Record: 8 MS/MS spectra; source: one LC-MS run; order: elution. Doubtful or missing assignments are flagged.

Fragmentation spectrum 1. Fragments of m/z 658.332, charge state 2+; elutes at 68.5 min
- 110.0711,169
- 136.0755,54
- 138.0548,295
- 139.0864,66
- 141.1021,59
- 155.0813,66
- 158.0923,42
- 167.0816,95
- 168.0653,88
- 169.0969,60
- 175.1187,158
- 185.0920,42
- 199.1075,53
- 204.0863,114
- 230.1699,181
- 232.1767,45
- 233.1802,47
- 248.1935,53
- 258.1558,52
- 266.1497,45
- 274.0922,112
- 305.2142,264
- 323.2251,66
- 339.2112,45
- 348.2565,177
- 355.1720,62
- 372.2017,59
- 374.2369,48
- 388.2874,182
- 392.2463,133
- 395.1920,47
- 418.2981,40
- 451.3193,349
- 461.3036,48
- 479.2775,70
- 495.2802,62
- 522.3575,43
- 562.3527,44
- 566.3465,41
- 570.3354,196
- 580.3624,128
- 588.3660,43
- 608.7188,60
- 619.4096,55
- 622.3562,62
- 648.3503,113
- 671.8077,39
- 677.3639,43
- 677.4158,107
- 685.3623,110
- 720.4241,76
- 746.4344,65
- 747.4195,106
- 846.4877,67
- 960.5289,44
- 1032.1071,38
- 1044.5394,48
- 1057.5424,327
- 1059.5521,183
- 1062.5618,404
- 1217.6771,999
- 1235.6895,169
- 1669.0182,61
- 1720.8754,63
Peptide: [TMTpro]-IDDVVNT[Phospho]R (0.90)
Source protein: T-complex protein 1 subunit delta (Cct4, Q7TPB1)
Residues whose order the peaks leave open: none
Matched peaks: 158.0923 y_1-NH3 | 175.1187 y_1 | 258.1558 y_2-H3PO4 | 305.2142 tag ion | 372.2017 y_3-H3PO4 | 418.2981 b_1 | 570.3354 y_5-H3PO4 | 648.3503 b_3 | 685.3623 y_6-H3PO4 | 747.4195 b_4 | 846.4877 b_5 | 960.5289 b_6

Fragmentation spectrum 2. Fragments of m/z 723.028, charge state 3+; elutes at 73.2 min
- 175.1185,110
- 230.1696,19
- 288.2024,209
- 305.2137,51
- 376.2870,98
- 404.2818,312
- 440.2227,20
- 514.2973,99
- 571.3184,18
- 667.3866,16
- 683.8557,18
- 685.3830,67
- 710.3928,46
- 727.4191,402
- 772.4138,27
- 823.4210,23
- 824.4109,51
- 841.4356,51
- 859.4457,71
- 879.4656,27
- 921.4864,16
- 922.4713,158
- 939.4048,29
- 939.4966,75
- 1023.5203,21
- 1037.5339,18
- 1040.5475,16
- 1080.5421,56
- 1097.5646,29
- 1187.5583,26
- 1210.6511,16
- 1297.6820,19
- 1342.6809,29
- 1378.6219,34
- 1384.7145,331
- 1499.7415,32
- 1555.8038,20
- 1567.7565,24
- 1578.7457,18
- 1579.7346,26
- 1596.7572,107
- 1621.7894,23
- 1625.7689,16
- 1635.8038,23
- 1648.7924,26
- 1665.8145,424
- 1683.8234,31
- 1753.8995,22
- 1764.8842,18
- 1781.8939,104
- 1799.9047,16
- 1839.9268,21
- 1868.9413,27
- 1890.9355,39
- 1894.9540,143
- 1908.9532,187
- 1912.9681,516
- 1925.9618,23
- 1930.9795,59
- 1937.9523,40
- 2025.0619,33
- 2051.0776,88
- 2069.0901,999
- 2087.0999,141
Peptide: [TMTpro]-VPS[Phospho]DSSLGTPDGRPELR (0.85); else [TMTpro]-VPSDS[Phospho]SLGTPDGRPELR (0.15)
Source protein: Cdc42-interacting protein 4 (Trip10, P97531)
Residues whose order the peaks leave open: P2-S3, P10-D11, G12-R13, P14-E15
Matched peaks under the best match: 175.1185 y_1 | 288.2024 y_2 | 305.2137 tag ion | 376.2870 a_1 | 404.2818 b_1 | 440.2227 internal GRPE | 514.2973 y_4 | 683.8557 y_13-H2O++ | 685.3830 b_4-H3PO4 | 710.3928 y_6-NH3 | 727.4191 y_6 | 772.4138 b_5-H3PO4 | 859.4457 b_6-H3PO4 | 921.4864 y_8-H2O | 922.4713 y_8-NH3 | 939.4048 b_6-H2O | 939.4966 y_8 | 1023.5203 y_9-NH3 | 1040.5475 y_9 | 1080.5421 y_10-NH3 | 1097.5646 y_10 | 1210.6511 y_11 | 1297.6820 y_12 | 1342.6809 b_11-H3PO4 | 1384.7145 y_13 | 1499.7415 y_14 | 1555.8038 b_13-H3PO4 | 1665.8145 y_16-H3PO4 | 1781.8939 b_15-H3PO4

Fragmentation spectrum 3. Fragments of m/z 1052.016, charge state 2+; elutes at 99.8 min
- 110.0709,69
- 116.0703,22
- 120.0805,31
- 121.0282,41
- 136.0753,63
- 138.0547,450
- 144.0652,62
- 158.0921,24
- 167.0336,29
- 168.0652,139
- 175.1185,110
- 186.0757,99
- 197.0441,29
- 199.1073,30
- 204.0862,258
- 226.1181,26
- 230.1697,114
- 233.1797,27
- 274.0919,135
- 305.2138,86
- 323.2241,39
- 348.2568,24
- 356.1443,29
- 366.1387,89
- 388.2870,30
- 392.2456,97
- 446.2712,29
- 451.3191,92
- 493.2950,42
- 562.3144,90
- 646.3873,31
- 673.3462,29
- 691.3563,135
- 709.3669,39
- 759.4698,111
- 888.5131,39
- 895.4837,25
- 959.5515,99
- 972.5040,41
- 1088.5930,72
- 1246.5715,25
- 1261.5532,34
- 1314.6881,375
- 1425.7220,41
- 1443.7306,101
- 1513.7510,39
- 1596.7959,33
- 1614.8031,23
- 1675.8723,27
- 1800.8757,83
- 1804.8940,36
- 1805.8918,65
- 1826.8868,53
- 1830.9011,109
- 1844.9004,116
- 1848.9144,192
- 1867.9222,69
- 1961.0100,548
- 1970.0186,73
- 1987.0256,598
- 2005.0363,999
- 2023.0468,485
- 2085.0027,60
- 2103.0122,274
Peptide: [TMTpro]-STS[Phospho]EPEEAELSLSLAR (0.98)
Source protein: LysM and putative peptidoglycan-binding domain-containing protein 2 (Lysmd2, A0A8J8XSR6)
Residues whose order the peaks leave open: P5-E6, S11-L12, S13-A15
Matched peaks: 158.0921 y_1-NH3 | 175.1185 y_1 | 305.2138 tag ion | 356.1443 internal EPE | 392.2456 b_1 | 446.2712 y_4 | 493.2950 b_2 | 562.3144 b_3-H3PO4 | 646.3873 y_6 | 691.3563 b_4-H3PO4 | 759.4698 y_7 | 888.5131 y_8 | 959.5515 y_9 | 1088.5930 y_10 | 1246.5715 b_9-H3PO4 | 1314.6881 y_12 | 1425.7220 y_13-H2O | 1443.7306 y_13 | 2103.0122 prec

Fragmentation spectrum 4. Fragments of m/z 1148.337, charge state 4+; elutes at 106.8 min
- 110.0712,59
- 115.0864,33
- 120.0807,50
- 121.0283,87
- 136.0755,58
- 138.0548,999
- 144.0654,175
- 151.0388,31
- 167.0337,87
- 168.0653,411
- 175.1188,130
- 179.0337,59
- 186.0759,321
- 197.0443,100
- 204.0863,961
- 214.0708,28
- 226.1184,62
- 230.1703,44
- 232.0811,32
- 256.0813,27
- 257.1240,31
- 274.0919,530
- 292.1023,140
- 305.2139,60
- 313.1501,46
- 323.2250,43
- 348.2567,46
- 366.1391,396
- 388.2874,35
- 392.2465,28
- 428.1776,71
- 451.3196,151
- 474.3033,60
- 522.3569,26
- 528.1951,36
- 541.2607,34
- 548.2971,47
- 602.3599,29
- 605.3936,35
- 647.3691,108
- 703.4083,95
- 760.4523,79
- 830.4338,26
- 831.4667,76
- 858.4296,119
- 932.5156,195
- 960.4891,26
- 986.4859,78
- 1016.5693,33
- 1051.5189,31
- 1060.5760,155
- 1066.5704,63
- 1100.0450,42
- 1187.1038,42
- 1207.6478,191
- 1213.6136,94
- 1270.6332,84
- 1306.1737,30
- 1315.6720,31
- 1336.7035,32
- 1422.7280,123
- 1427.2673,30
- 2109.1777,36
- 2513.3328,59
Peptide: [TMTpro]-SSS[Phospho]VIQQVGPPLAQGTHSAPTSLPQSDLSQFQTQTQSLVR (0.55); else [TMTpro]-SS[Phospho]SVIQQVGPPLAQGTHSAPTSLPQSDLSQFQTQTQSLVR (0.30)
Source protein: TSC22 domain family, member 2 (Tsc22d2, D3ZDW3)
Matched peaks under the best match: 110.0712 imm(H) | 120.0807 imm(F) | 175.1188 y_1 | 257.1240 internal AQG | 305.2139 tag ion | 313.1501 internal PQS | 392.2465 b_1 | 428.1776 internal PQSD | 474.3033 y_4 | 541.2607 internal PQSDL | 548.2971 b_3-H3PO4 | 602.3599 y_5 | 647.3691 b_4-H3PO4 | 703.4083 y_6 | 760.4523 b_5-H3PO4 | 830.4338 a_5 | 831.4667 y_7 | 858.4296 b_5 | 932.5156 y_8 | 986.4859 b_6 | 1016.5693 b_7-H3PO4 | 1060.5760 y_9 | 1066.5704 b_19-H3PO4++ | 1207.6478 y_10 | 1213.6136 b_8 | 1270.6332 b_9 | 1422.7280 y_12

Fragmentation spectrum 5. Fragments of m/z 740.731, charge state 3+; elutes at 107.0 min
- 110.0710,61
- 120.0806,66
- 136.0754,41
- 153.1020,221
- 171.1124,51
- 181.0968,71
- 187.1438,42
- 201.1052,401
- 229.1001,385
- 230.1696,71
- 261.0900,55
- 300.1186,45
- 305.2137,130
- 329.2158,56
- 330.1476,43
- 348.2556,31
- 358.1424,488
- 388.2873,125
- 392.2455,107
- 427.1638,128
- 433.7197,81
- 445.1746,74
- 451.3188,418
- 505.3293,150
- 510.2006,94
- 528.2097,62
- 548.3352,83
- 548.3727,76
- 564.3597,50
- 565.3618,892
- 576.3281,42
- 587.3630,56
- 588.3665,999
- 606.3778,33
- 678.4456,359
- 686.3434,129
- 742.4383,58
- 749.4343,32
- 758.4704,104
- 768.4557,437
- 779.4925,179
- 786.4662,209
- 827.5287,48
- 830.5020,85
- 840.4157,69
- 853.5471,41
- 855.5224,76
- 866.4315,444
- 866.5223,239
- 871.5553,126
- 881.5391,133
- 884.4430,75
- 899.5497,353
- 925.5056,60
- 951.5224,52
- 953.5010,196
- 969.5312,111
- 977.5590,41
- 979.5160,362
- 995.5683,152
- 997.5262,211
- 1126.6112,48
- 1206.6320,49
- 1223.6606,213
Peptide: [TMTpro]-SLT[Phospho]PTLPMESTLNK[TMTpro] (0.99)
Source protein: Calpastatin (Cast, P27321)
Residues whose order the peaks leave open: P4-T5
Matched peaks: 201.1052 internal PM-CO | 229.1001 internal PM | 261.0900 internal ME | 305.2137 tag ion | 358.1424 internal PME | 392.2455 b_1 | 445.1746 internal PMES | 451.3188 y_1 | 505.3293 b_2 | 548.3352 y_2-NH3 | 565.3618 y_2 | 588.3665 b_3-H3PO4 | 678.4456 y_3 | 686.3434 b_3 | 779.4925 y_4 | 786.4662 b_5-H3PO4 | 866.4315 b_5-H2O | 866.5223 y_5 | 884.4430 b_5 | 899.5497 b_6-H3PO4 | 969.5312 a_6 | 977.5590 y_6-H2O | 979.5160 b_6-H2O | 995.5683 y_6 | 997.5262 b_6 | 1126.6112 y_7 | 1206.6320 y_8-NH3 | 1223.6606 y_8

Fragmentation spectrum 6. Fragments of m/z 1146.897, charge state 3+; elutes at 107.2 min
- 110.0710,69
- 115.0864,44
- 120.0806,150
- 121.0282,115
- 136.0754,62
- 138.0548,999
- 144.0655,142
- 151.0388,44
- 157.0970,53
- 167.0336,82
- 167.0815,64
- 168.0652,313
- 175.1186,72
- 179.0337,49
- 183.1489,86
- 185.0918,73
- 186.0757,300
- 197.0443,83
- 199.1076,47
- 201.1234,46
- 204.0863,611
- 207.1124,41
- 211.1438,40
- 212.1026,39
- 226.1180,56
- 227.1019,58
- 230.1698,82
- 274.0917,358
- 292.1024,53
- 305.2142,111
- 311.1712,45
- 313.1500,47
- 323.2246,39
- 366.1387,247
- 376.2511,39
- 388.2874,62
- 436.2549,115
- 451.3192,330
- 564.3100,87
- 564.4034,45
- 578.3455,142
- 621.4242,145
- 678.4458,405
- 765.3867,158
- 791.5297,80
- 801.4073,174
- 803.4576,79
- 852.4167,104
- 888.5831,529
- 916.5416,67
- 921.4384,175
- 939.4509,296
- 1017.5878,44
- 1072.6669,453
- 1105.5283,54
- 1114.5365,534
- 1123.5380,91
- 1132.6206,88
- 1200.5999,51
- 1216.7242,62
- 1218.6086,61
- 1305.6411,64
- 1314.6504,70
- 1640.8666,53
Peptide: [TMTpro]-MQSNSSPSIS[Phospho]PNTSFASDGSPSPLGGLK[TMTpro] (0.70); else [TMTpro]-MQSNSSPSISPNTS[Phospho]FASDGSPSPLGGLK[TMTpro] (0.10); else [TMTpro]-MQSNSSPSISPNTSFAS[Phospho]DGSPSPLGGLK[TMTpro] (0.10)
Matched peaks under the best match: 120.0806 imm(F) | 305.2142 tag ion | 313.1500 internal PNT | 436.2549 b_1 | 451.3192 y_1 | 564.3100 b_2 | 564.4034 y_2 | 621.4242 y_3 | 678.4458 y_4 | 765.3867 b_4 | 791.5297 y_5 | 852.4167 b_5 | 888.5831 y_6 | 921.4384 b_6-H2O | 939.4509 b_6 | 1072.6669 y_8 | 1105.5283 b_8-H2O | 1123.5380 b_8 | 1216.7242 y_10 | 1218.6086 b_9-H2O | 1305.6411 b_10-H3PO4

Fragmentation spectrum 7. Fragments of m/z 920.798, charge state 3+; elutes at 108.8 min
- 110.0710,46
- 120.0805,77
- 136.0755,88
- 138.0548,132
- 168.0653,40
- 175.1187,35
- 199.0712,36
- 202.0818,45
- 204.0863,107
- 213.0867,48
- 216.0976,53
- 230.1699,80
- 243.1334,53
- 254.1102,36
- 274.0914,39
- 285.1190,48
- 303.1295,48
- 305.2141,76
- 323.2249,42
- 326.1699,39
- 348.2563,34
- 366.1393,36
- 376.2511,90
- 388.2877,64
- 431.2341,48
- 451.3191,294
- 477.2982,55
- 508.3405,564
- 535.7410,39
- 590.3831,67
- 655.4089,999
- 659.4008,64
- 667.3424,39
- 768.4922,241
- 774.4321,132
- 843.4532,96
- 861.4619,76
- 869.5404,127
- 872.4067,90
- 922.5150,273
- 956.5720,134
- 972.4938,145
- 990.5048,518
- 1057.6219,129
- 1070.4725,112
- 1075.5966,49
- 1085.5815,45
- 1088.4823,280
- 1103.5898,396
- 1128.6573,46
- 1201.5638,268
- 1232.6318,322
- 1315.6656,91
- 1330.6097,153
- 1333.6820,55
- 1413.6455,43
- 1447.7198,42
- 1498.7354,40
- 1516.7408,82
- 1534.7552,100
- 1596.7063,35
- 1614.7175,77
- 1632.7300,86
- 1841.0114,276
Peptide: [TMTpro]-ATLS[Phospho]DSEIETNSATSTIFGK[TMTpro] (0.99)
Source protein: MAP kinase-activating death domain protein (Madd, O08873)
Residues whose order the peaks leave open: S4-D5, S6-E7, T10-S12
Matched peaks: 120.0805 imm(F) | 202.0818 internal NS | 216.0976 internal TN | 243.1334 internal EI | 285.1190 internal TNS-H2O | 303.1295 internal TNS | 305.2141 tag ion | 348.2563 a_1 | 376.2511 b_1 | 451.3191 y_1 | 477.2982 b_2 | 508.3405 y_2 | 590.3831 b_3 | 655.4089 y_3 | 659.4008 b_4-H3PO4 | 768.4922 y_4 | 774.4321 b_5-H3PO4 | 861.4619 b_6-H3PO4 | 869.5404 y_5 | 872.4067 b_5 | 956.5720 y_6 | 990.5048 b_7-H3PO4 | 1057.6219 y_7 | 1070.4725 b_7-H2O | 1088.4823 b_7 | 1103.5898 b_8-H3PO4 | 1128.6573 y_8 | 1201.5638 b_8 | 1232.6318 b_9-H3PO4 | 1330.6097 b_9 | 1333.6820 b_10-H3PO4 | 1413.6455 b_10-H2O | 1447.7198 b_11-H3PO4 | 1534.7552 b_12-H3PO4 | 1614.7175 b_12-H2O | 1632.7300 b_12

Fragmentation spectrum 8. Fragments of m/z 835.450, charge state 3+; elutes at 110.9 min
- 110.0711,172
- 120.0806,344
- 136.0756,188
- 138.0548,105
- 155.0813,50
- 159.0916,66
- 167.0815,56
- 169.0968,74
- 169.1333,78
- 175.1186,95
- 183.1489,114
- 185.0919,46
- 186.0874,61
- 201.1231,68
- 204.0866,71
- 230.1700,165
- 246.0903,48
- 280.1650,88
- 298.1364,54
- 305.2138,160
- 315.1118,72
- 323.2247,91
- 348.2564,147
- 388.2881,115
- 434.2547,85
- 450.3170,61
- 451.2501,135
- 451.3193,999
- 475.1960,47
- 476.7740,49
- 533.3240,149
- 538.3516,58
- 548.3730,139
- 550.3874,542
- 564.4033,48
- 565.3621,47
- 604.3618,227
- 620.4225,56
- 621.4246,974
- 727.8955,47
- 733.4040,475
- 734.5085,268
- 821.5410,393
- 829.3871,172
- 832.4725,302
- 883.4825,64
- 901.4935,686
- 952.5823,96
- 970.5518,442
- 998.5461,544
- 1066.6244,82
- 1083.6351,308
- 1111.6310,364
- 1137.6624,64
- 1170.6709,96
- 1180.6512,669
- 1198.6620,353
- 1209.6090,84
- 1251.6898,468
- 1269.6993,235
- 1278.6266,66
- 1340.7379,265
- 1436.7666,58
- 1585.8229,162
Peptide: [TMTpro]-EVAEVS[Phospho]PLSAANMSIAVK[TMTpro] (0.99)
Source protein: Voltage-dependent P/Q-type calcium channel subunit alpha-1A (Cacna1a, P54282)
Residues whose order the peaks leave open: S6-L8, S9-A10
Matched peaks: 186.0874 internal AN | 201.1231 internal LS | 246.0903 internal NM | 305.2138 tag ion | 434.2547 b_1 | 451.3193 y_1 | 533.3240 b_2 | 550.3874 y_2 | 604.3618 b_3 | 621.4246 y_3 | 733.4040 b_4 | 734.5085 y_4 | 821.5410 y_5 | 832.4725 b_5 | 901.4935 b_6-H3PO4 | 952.5823 y_6 | 998.5461 b_7-H3PO4 | 1066.6244 y_7 | 1111.6310 b_8-H3PO4 | 1137.6624 y_8 | 1198.6620 b_9-H3PO4 | 1209.6090 b_8 | 1269.6993 b_10-H3PO4 | 1278.6266 b_9-H2O | 1340.7379 b_11-H3PO4 | 1585.8229 b_13-H3PO4

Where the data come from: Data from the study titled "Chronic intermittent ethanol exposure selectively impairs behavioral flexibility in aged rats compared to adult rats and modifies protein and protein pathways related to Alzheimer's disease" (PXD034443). Sample source (organism): Rattus norvegicus. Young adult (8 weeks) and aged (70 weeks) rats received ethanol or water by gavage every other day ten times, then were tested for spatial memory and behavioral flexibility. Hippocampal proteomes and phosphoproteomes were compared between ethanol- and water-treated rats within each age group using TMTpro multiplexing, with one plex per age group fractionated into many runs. Conditions of this sample: material: hippocampus; time: aged (70 weeks old at start); extract: phosphopeptide enrichment; tmt mix: ethanol gavage and water gavage rats; fraction: 4. Digestion was done with trypsin. Acquired on Q Exactive HF.